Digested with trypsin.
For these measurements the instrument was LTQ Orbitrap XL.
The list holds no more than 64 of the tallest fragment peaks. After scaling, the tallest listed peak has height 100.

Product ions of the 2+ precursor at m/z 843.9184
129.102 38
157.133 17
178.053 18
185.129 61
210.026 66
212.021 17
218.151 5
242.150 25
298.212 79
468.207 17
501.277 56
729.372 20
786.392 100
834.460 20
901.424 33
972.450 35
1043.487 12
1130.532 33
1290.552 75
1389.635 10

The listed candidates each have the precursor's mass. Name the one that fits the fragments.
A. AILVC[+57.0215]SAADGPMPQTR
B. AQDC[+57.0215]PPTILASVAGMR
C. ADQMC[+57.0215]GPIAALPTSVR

Candidate A. Matched b and y ions: 11 for A, 0 for B and 0 for C.

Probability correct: 99%
Matched peaks: 501.277: y4+ | 729.372: y6+ +PM | 786.392: y7+ +G | 901.424: y8+ +D | 972.450: y9+ +A | 1043.487: y10+ +A | 1130.532: y11+ +S | 1290.552: y12+ +C[+57.0215] | 1389.635: y13+ +V | 185.129: b2+ +AI | 298.212: b3+ +L | 157.133: a2+